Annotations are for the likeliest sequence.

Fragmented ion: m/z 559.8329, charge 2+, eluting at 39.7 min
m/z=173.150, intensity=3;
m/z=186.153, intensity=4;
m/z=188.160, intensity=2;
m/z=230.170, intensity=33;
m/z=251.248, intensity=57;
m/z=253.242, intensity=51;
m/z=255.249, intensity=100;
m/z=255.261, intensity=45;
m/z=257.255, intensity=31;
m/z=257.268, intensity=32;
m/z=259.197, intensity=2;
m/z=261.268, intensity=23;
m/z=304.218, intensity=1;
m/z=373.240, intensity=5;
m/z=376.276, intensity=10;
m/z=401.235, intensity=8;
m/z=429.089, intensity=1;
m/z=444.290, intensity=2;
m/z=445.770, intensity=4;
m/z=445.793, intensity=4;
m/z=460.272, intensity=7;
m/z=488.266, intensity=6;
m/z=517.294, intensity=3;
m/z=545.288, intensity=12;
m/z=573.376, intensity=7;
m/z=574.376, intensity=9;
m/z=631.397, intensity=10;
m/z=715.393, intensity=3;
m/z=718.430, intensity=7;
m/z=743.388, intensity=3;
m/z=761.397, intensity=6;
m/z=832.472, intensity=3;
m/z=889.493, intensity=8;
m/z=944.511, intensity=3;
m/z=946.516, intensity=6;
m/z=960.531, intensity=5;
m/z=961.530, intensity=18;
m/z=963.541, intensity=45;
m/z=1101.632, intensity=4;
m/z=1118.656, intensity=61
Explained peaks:
376.276,y1 +K[TMT6plex]
574.376,y3 +PT
631.397,y4 +G
718.430,y5 +S
832.472,y6 +N
401.235,b2 +[TMT6plex]-GN
488.266,b3 +S
545.288,b4 +G
743.388,b6 +PT
259.197,a1
373.240,a2
460.272,a3
517.294,a4
715.393,a6
1118.656,parent
230.170,whole tag
Peptide call: [TMT6plex]-GNSGPTK[TMT6plex]
Chance of being right: 0.90
Other possibilities: none
Modifications: a TMT 6/10/11-plex tag on the N-terminus and a TMT 6/10/11-plex tag on K7; Precursor mass error: +1.4 ppm; Bonds covered: 5 of 6; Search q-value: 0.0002; Protein match: Nucleolin (A0A3Q2CX89); Location: 533-539; Protein's organism: Cyprinodon variegatus; Precursor neutral mass: 1117.651 Da; Stretches of unproven order: P5-T6

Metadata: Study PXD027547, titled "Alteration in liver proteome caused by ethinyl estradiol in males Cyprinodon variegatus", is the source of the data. Sample species: Cyprinodon variegatus. The sample: run type: fraction series; material: liver; sex: male; TMT mix: 5 ethinyl estradiol 100 ng/L pools and 5 solvent control (DMSO) pools; time: 7 days exposure. The proteins had been digested by trypsin. For these measurements the instrument was LTQ Orbitrap Elite.